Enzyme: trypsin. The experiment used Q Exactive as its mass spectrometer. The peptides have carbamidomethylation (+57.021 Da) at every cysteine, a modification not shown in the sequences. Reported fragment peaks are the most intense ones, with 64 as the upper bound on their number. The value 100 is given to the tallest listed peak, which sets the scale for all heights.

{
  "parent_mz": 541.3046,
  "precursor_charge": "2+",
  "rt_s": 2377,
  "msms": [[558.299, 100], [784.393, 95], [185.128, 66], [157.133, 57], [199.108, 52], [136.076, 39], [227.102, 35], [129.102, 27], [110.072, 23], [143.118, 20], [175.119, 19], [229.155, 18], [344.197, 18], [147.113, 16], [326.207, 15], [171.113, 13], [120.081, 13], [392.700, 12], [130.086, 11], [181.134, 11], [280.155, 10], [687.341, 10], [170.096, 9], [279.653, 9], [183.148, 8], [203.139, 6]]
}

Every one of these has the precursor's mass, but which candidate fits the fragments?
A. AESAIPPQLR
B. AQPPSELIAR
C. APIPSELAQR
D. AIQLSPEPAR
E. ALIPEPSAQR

E, that is, ALIPEPSAQR.

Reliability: 99%
Annotated peaks: 157.13 = a2, 175.12 = y1, 185.13 = b2, 199.11 = int PE-CO, 227.10 = int PE, 279.65 = y5 2+, 392.70 = y7 2+, 558.30 = y5, 687.34 = y6, 784.39 = y7